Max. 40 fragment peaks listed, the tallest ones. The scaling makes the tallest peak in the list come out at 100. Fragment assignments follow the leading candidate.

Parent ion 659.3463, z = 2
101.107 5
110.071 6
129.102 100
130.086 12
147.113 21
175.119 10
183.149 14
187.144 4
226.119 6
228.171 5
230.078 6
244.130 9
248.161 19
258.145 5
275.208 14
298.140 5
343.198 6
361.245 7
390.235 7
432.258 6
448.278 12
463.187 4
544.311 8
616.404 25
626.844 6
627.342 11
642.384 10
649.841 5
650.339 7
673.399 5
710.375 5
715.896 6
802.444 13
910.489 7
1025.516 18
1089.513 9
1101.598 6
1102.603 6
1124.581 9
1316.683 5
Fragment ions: none made
Sequence: unidentified

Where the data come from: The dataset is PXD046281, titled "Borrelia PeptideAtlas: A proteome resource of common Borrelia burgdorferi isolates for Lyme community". Derived from Borreliella burgdorferi. Sample details: run type: fraction series; strain: B31-5A4; extract: total proteome, high pH reversed-phase fractionation; fraction: fraction 12.